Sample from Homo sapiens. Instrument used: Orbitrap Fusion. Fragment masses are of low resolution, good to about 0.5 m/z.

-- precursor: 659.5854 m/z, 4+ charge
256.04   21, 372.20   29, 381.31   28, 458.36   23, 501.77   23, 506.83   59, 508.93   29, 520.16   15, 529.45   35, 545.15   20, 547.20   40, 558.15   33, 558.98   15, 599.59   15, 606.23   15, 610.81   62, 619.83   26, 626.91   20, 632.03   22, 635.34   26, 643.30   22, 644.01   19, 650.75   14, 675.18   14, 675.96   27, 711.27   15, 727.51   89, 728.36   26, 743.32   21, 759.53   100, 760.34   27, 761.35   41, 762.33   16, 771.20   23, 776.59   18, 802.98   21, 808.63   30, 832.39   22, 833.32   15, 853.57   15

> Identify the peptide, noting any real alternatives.
  [TMT6plex]-TESITATSPASM[Oxidation]VGGK[TMT6plex]PGS[Phospho]FR	highly likely
  [TMT6plex]-TESITATS[Phospho]PASM[Oxidation]VGGK[TMT6plex]PGSFR	less likely

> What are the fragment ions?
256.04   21 unassigned, 372.20   29 unassigned, 381.31   28 unassigned, 458.36   23 unassigned, 501.77   23 unassigned, 506.83   59 y12^3+ or y13-98^3+, 508.93   29 y8-98^2+, 520.16   15 unassigned, 529.45   35 y7^2+, 545.15   20 y5-98, 547.20   40 b3, 558.15   33 unassigned, 558.98   15 unassigned, 599.59   15 unassigned, 606.23   15 unassigned, 610.81   62 unassigned, 619.83   26 unassigned, 626.91   20 unassigned, 632.03   22 y10-98^2+, 635.34   26 precursor-98^4+, 643.30   22 y5, 644.01   19 unassigned, 650.75   14 unassigned, 675.18   14 unassigned, 675.96   27 unassigned, 711.27   15 unassigned, 727.51   89 unassigned, 728.36   26 unassigned, 743.32   21 b5-18, 759.53   100 y13-98^2+ or y12^2+, 760.34   27 unassigned, 761.35   41 b5 or b13^2+, 762.33   16 unassigned, 771.20   23 unassigned, 776.59   18 unassigned, 802.98   21 y14-98^2+, 808.63   30 y13^2+, 832.39   22 b6, 833.32   15 b6 M+1, 853.57   15 y15-98^2+

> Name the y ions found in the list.
y5, y7 and y13.

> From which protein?
Insulin receptor substrate 1 (IRS1, P35568), residues 305 to 325.